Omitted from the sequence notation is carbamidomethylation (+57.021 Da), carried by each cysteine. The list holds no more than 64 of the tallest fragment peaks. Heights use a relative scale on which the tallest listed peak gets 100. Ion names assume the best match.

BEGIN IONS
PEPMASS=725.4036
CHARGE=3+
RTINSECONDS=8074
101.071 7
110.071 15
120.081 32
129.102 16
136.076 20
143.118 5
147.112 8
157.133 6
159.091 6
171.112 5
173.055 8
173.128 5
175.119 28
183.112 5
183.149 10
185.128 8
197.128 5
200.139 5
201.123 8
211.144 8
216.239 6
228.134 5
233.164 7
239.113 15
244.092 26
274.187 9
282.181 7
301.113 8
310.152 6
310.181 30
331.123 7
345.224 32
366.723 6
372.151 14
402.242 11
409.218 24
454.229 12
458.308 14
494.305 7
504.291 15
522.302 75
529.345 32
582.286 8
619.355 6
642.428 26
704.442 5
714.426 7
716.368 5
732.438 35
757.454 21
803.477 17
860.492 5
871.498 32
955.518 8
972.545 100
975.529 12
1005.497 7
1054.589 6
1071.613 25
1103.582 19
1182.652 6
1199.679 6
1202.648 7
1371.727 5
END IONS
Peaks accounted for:
  175.119 y(1)
  458.308 y(4)
  529.345 y(5)
  642.428 y(6)
  757.454 y(7)
  871.498 y(8)
  972.545 y(9)
  1071.613 y(10)
  1199.679 y(11)
  1371.727 y(13)
  239.113 b(2)
  310.152 b(3)
  409.218 b(4)
  522.302 b(5)
  619.355 b(6)
  310.181 b(6)++
  732.438 b(7)
  366.723 b(7)++
  803.477 b(8)
  402.242 b(8)++
  860.492 b(9)
  975.529 b(10)
  1103.582 b(11)
  1202.648 b(12)
  955.518 y(9)-NH3
  1054.589 y(10)-NH3
  1182.652 y(11)-NH3
  504.291 b(5)-H2O
  714.426 b(7)-H2O
  494.305 a(5)
  704.442 a(7)
  143.118 int(AV-CO)
  157.133 int(IA-CO)
  171.112 int(AV)
  173.055 int(GD)
  173.128 int(VT-CO)
  183.112 int(VT-H2O)
  183.149 int(IP-CO)
  185.128 int(IA)
  200.139 int(QV-CO)
  201.123 int(VT)
  211.144 int(IP)
  228.134 int(QV)
  244.092 int(DQ)
  282.181 int(PIA)
  301.113 int(GDQ)
  331.123 int(TND)
  372.151 int(AGDQ)
  454.229 int(PIAGD)
  582.286 int(PIAGDQ)
  101.071 Q immonium
  110.071 H immonium
ID: HTAVIPIAGDQVTNDIAVALR (prob. 0.99)
Monoisotopic mass: 2173.1855 Da; Precursor mass error: +1.6 ppm; Share of listed intensity explained: 84%; Backbone bonds with an ion: 17 of 20; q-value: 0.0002; Measured neutral mass: 2173.189 Da

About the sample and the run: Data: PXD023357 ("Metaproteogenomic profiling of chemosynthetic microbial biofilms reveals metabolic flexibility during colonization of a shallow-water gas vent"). Peptides were generated by digestion with trypsin.